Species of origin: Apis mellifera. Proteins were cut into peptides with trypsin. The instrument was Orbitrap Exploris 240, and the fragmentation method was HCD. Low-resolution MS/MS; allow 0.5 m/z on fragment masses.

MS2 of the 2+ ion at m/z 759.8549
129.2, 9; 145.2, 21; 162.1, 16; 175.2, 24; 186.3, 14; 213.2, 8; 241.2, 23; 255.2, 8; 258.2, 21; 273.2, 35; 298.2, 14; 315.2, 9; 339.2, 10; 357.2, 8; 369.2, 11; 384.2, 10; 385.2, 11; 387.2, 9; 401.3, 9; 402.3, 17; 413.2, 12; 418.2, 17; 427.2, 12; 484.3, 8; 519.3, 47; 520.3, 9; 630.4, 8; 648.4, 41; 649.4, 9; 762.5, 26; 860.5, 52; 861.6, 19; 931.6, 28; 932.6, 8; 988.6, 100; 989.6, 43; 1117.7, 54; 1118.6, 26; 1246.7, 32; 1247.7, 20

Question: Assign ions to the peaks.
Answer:
* 175.2 = y1 +R
* 418.2 = y4 +GGE
* 519.3 = y5 +T
* 648.4 = y6 +E
* 860.5 = y8 +VL
* 931.6 = y9 +A
* 988.6 = y10 +G
* 1117.7 = y11 +E
* 1246.7 = y12 +E
* 145.2 = b2 +SG
* 273.2 = b3 +Q
* 402.3 = b4 +E
* 401.3 = y4-NH3
* 630.4 = y6-H2O
* 255.2 = b3-H2O
* 384.2 = b4-H2O
* 385.2 = b4-NH3
* 520.3 = y5 13C
* 649.4 = y6 13C
* 861.6 = y8 13C
* 932.6 = y9 13C
* 989.6 = y10 13C
* 1118.6 = y11 13C
* 1247.7 = y12 13C

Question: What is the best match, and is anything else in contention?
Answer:
  SGQEEGAVLETGGER (0.99)